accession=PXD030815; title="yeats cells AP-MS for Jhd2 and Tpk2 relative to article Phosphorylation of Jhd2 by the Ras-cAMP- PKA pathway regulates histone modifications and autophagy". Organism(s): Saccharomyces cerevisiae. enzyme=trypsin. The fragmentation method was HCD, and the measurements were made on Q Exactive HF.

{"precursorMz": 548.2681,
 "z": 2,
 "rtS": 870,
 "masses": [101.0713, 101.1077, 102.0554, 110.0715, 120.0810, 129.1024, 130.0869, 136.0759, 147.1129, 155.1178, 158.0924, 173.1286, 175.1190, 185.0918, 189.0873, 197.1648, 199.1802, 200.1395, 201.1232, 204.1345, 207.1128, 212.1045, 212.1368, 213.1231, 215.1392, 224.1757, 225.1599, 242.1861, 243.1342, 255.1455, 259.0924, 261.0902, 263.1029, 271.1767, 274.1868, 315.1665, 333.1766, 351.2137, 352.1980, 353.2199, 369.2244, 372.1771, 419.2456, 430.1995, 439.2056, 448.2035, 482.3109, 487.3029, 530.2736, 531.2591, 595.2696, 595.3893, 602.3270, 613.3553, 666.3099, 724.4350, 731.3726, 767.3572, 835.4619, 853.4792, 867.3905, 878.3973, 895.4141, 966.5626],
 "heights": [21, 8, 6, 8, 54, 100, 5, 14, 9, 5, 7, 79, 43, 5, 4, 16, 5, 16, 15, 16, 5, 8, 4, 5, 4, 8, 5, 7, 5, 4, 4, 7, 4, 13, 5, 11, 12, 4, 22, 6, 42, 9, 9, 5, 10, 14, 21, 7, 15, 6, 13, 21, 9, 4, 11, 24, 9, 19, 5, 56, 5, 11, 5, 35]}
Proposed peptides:
* SLQTAFDEGK (confidence 0.99)
Formula: C47H74N12O18
Mass error: -2.5 ppm
Intensity explained: 43%
Bonds covered: 8 of 9
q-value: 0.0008
Organism: Saccharomyces cerevisiae
Cleavage: one end was not made by the enzyme
Explained peaks:
- y1-H2O, 129.1024
- a2, 173.1286
- immonium F, 120.0810
- immonium Q, 101.0713
- y7, 767.3572
- y2, 204.1345
- b2, 201.1232
- y4, 448.2035
- y5, 595.2696
- y3, 333.1766
- y6, 666.3099
- y3-H2O, 315.1665
- y8-H2O^2+, 439.2056
- y1, 147.1129
- immonium K, 101.1077
- immonium E, 102.0554
- y1-NH3, 130.0869
- y8, 895.4141